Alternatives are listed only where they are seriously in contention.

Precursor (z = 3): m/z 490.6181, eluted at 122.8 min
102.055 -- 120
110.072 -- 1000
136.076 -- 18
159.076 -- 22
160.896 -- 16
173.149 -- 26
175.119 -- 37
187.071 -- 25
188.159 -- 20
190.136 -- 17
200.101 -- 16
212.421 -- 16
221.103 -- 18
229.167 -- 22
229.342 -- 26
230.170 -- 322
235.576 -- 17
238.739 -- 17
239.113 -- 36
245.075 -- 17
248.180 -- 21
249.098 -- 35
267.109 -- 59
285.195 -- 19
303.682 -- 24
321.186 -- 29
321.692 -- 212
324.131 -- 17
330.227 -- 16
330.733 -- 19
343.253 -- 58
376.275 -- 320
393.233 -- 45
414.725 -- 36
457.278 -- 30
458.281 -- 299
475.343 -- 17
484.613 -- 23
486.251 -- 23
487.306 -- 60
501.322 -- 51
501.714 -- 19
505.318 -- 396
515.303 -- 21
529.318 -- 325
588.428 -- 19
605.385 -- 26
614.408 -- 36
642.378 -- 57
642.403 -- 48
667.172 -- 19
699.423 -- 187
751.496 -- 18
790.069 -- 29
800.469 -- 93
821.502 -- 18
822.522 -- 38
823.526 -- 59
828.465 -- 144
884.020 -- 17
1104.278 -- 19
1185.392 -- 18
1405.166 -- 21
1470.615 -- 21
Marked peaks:
376.28 y1 +K(+229.16)
505.32 y2 +E
642.38 y3 +H
321.69 y3++
414.73 y5++ +GE
343.25 b1 +(+229.16)-L
458.28 b2 +D
529.32 b3 +A
642.40 b4 +I
699.42 b5 +G
828.47 b6 +E
487.31 y2-H2O
501.32 a3
614.41 a4
800.47 a6
484.61 parent-H2O+++
159.08 int(DA-CO)
187.07 int(DA)
239.11 int(EH-CO)
249.10 int(EH-H2O)
267.11 int(EH)
324.13 int(GEH)
102.06 E immonium
110.07 H immonium
230.17 intact tag
Suggested sequence: (+229.16)-LDAIGEHEK(+229.16)
Est. probability: 99%
Molecular formula: C59[13C]8H110N14[15N]2O20 | Monoisotopic mass: 1468.8291 Da | Share of listed intensity explained: 82% | Bonds covered: 8 of 8 | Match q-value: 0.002 | Protein: Xin actin binding repeat containing 1 (XIRP1, G1U037) | Protein positions: 103-111 | Measured neutral mass: 1468.832 Da | Residues whose order the peaks leave open: none

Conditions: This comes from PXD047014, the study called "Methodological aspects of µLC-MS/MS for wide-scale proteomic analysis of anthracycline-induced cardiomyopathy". Sampled organism(s): Oryctolagus cuniculus. The protease here was trypsin. Spectra from Q Exactive, fragmentation method HCD.